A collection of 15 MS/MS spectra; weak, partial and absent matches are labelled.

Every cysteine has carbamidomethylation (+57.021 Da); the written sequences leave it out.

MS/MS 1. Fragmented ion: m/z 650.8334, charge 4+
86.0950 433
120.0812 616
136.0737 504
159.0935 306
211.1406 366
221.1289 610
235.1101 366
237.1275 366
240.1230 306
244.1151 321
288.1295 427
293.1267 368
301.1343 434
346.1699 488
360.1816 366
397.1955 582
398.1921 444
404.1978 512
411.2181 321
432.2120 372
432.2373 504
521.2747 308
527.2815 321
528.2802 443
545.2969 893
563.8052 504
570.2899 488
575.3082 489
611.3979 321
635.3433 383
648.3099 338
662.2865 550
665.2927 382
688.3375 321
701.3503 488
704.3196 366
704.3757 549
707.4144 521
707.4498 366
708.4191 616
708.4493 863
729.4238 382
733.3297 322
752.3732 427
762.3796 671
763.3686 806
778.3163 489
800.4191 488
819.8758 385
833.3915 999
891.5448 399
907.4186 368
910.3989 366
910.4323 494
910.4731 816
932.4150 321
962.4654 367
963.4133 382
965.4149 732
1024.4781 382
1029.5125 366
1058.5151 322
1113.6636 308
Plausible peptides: not identified
Measured neutral mass: 2599.304 Da

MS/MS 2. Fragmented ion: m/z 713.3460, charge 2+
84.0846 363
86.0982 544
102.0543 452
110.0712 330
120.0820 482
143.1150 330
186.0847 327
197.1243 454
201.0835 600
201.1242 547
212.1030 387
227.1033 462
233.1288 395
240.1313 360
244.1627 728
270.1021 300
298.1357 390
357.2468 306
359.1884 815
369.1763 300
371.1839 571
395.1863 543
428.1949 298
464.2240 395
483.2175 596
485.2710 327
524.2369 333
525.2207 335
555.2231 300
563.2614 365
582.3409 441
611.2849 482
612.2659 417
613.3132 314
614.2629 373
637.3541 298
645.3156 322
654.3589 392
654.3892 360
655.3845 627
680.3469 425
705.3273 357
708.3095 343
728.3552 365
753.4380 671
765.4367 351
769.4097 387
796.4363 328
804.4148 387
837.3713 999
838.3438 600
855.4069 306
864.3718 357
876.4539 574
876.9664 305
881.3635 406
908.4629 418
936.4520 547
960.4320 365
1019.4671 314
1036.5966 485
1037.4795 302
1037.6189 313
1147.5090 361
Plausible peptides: unknown
Measured neutral mass: 1424.677 Da

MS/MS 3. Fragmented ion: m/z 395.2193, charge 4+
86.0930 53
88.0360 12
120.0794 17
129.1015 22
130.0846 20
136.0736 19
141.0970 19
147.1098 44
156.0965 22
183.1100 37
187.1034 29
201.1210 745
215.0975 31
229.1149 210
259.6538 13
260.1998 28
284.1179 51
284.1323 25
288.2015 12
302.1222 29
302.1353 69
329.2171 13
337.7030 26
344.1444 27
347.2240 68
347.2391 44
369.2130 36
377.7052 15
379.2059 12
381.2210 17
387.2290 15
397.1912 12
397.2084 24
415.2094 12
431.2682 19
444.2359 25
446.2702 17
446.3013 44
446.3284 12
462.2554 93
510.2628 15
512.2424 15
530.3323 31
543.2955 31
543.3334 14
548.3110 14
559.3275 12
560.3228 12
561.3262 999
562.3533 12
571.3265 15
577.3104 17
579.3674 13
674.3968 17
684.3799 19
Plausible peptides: unknown
Measured neutral mass: 1576.848 Da

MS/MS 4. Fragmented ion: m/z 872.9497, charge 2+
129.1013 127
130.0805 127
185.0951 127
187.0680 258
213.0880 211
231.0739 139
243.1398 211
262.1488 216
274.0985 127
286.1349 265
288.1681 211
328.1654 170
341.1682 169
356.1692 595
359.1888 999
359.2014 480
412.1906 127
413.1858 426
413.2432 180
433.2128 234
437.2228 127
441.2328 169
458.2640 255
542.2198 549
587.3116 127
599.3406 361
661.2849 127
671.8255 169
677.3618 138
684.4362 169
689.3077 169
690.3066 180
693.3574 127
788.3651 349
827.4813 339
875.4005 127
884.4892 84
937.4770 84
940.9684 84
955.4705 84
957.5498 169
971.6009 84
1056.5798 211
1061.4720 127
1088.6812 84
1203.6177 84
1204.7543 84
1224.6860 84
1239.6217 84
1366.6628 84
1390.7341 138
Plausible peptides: no confident match
Measured neutral mass: 1743.885 Da

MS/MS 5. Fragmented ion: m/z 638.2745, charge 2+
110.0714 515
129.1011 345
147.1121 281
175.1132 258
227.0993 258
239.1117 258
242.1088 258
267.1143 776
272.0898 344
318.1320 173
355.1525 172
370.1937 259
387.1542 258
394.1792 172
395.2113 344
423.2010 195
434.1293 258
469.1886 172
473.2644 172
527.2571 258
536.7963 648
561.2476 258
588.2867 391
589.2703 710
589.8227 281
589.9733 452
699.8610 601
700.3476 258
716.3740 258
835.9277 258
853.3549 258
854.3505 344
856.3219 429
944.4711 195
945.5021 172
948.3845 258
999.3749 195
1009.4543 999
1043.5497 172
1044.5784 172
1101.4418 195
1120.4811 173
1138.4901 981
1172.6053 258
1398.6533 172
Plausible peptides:
1) HEGVSCDACLK	90%
Precursor error: -3.1 ppm | Protein's organism: Homo sapiens | Measured neutral mass: 1274.534 Da | Residues the ladder does not order: G3-V4, S5-A8, C9-L10
Ion assignments: 110.0714: imm H; 129.1011: y1-18; 147.1121: y1; 239.1117: a2; 423.2010: b4; 588.2867: y5-18; 589.2703: y5-17; 853.3549: y7; 856.3219: b8; 1009.4543: y9; 1120.4811: y10-18; 1138.4901: y10

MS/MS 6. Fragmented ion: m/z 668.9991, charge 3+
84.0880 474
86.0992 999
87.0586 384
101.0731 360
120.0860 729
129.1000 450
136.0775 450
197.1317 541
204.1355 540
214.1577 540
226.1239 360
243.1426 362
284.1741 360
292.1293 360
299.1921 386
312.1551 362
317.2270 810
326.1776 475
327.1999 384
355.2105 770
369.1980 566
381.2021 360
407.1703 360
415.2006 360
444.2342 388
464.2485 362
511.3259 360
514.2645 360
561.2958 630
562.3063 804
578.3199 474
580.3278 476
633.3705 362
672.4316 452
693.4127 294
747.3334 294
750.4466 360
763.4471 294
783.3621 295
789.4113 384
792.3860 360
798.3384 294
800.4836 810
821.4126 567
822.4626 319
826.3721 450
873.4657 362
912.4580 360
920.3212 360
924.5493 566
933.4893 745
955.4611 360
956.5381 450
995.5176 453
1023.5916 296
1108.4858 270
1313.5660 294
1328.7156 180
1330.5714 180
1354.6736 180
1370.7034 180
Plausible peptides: no confident match
Measured neutral mass: 2003.975 Da

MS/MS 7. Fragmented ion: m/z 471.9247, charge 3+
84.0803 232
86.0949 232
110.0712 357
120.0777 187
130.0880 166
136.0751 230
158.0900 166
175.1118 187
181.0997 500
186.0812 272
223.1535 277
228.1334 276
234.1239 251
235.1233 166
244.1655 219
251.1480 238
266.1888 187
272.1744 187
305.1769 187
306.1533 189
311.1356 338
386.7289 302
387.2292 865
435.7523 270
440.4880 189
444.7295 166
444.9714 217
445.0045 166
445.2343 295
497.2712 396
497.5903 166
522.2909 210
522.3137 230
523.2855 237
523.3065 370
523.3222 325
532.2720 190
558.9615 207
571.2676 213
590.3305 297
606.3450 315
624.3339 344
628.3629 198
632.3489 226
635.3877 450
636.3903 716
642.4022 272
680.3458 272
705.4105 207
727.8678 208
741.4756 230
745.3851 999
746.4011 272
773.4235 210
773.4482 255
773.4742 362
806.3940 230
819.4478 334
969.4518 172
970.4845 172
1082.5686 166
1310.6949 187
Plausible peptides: no peptide assigned
Measured neutral mass: 1412.752 Da

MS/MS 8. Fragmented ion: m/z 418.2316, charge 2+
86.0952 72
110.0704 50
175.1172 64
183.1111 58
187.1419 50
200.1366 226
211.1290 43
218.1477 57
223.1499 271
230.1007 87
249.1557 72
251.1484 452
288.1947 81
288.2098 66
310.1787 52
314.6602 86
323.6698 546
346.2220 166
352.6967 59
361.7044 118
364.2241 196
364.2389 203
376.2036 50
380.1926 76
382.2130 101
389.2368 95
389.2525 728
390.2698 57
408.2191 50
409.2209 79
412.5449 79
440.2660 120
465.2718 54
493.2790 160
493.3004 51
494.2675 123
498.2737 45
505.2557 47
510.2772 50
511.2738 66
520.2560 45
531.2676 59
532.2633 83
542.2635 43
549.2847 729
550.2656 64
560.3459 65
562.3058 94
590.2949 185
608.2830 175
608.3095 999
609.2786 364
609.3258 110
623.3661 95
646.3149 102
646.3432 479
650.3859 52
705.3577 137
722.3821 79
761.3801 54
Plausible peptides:
1) IHSSHVR	40%
2) something else	60%
Measured neutral mass: 834.449 Da
Ion assignments: 86.0952: imm L/I; 110.0704: imm H; 175.1172: y1; 251.1484: b2; 409.2209: parent-18^2; 498.2737: y4; 722.3821: y6

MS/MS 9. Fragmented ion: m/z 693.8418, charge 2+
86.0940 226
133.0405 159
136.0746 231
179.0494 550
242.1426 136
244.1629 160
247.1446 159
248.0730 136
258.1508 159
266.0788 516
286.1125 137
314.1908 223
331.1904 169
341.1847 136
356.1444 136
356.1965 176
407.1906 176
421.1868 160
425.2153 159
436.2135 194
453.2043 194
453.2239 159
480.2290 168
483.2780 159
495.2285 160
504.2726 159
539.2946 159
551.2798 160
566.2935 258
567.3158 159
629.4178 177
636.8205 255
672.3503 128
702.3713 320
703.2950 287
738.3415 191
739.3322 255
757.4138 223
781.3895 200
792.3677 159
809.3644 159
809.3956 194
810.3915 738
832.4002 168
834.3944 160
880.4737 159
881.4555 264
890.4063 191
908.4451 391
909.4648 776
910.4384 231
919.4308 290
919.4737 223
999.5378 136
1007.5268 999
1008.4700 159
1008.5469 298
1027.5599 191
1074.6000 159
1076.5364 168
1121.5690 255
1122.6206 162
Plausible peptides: unassigned
Measured neutral mass: 1385.669 Da

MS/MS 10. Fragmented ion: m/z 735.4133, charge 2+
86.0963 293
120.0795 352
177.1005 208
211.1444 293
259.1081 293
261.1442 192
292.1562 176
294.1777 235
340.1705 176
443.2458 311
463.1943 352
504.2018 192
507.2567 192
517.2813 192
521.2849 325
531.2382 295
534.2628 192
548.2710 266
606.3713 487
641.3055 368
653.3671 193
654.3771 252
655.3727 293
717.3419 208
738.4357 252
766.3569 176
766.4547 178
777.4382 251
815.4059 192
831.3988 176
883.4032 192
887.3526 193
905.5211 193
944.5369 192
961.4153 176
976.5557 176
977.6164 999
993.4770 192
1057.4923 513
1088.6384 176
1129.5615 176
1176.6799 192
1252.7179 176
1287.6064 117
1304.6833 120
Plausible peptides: none found
Measured neutral mass: 1468.812 Da

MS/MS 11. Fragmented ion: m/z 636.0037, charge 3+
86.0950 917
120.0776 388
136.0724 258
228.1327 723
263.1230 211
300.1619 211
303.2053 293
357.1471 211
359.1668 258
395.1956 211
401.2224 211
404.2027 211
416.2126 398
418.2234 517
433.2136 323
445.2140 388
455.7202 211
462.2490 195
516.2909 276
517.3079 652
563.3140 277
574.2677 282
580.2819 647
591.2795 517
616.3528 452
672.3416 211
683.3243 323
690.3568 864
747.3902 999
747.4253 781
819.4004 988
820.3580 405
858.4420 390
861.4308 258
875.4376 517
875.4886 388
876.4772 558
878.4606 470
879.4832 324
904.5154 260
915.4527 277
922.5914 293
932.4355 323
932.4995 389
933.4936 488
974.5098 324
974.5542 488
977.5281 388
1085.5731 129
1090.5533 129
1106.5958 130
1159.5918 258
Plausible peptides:
1) ICSALDGVETLAITESVK	60%
2) something else	40%
Measured neutral mass: 1904.989 Da
Ion assignments: 86.0950: imm L/I; 462.2490: y4; 563.3140: y5; 747.4253: y7

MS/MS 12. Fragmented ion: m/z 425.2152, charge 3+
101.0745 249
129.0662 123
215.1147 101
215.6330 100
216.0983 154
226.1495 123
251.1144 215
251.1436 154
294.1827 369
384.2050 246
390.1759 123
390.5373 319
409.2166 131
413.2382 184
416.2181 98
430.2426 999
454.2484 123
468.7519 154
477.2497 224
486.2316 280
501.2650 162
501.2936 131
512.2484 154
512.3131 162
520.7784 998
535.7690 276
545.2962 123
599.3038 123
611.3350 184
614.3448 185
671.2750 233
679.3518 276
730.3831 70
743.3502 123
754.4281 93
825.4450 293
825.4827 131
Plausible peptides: no confident match
Measured neutral mass: 1272.624 Da

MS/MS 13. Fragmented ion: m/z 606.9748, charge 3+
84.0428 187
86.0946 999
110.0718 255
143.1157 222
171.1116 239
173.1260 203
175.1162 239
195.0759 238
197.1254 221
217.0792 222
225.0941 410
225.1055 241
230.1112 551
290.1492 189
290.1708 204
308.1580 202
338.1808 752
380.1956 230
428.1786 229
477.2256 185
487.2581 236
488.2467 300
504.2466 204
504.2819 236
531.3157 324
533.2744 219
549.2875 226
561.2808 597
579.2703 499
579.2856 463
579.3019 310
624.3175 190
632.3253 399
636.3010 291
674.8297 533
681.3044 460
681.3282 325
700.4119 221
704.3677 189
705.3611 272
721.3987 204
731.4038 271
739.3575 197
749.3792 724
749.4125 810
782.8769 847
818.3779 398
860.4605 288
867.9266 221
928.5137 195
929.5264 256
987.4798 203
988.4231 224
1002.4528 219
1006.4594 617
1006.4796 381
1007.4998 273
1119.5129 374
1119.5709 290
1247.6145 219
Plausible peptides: no reliable match
Measured neutral mass: 1817.903 Da

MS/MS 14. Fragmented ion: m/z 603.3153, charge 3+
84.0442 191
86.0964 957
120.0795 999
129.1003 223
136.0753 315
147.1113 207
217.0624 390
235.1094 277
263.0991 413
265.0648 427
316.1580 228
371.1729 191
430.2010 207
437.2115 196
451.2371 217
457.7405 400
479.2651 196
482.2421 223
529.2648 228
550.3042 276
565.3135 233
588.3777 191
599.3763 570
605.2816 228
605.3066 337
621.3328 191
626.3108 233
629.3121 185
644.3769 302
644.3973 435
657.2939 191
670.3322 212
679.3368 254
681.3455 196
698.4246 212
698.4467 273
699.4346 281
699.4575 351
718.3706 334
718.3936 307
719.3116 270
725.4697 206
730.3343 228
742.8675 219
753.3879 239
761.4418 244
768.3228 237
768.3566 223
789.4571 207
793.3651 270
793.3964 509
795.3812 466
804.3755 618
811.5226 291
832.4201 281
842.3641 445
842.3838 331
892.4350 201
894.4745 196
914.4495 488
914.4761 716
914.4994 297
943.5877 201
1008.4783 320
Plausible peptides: unknown
Measured neutral mass: 1806.924 Da

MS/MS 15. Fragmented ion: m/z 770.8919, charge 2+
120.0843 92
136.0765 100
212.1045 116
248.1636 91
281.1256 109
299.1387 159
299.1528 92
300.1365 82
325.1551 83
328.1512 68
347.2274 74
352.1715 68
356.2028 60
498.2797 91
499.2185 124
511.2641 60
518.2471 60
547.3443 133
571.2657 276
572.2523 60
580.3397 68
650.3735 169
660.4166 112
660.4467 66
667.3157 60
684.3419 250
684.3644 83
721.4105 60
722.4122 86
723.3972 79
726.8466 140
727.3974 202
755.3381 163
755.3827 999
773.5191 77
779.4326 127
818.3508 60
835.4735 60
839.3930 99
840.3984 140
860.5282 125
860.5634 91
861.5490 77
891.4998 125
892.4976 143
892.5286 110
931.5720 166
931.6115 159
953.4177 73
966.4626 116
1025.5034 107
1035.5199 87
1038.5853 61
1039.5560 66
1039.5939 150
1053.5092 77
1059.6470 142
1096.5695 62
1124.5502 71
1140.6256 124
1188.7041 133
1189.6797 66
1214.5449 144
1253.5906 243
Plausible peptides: unidentified
Measured neutral mass: 1539.769 Da

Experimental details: Sample from Homo sapiens. Tryptic peptides from 4 µg cell lysate, injected onto 2 m monolithic silica C18 capillary column (100 µm i.d.), 8 h gradient at 500 nL/min, TripleTOF 5600. Proteins were cut into peptides with trypsin. Note that the instrument was TripleTOF 5600.